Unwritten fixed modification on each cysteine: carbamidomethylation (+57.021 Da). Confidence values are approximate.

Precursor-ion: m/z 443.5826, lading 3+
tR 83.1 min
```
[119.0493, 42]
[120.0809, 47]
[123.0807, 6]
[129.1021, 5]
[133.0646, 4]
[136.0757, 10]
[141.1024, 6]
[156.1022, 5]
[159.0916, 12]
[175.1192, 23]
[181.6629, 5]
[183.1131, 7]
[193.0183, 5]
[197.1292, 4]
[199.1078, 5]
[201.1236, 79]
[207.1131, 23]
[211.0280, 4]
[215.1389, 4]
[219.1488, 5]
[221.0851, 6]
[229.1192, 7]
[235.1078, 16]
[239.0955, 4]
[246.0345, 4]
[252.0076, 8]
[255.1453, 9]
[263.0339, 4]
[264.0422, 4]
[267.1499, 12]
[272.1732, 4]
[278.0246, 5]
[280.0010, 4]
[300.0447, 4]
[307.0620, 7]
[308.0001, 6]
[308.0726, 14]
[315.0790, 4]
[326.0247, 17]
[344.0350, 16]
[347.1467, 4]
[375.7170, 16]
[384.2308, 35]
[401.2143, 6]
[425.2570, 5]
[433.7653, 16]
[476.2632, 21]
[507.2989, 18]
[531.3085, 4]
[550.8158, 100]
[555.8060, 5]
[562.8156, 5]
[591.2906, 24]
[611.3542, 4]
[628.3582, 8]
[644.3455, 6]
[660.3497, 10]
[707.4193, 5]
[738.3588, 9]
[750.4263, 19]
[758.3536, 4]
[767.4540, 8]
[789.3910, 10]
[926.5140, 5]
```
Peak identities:
- y9^2+, 550.82
- a2, 201.12
- immonium F, 120.08
- y6^2+, 384.23
- y1, 175.12
- internal SF-CO, 207.11
- y6-NH3, 750.43
- y8^2+, 507.30
- y7^2+, 433.77
- internal SF, 235.11
- y6-NH3^2+, 375.72
- y6, 767.45
- b2, 229.12
- y3, 401.21
- internal VP, 197.13
Best hit: DLSFVPLRPER
Reliability: near certain, 98%
PTMs: none
Precursor mass error: +0.9 ppm
Bond coverage: 6 of 10
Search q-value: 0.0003
Taxon: Mycobacterium tuberculosis
Stretches of unproven order: D1-L2, P6-R8, P9-E10

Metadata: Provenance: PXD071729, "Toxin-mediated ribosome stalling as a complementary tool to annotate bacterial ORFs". The sample was sourced from Mycobacterium tuberculosis H37Rv. Protease for the digest: trypsin. Analysis was carried out on Orbitrap Eclipse.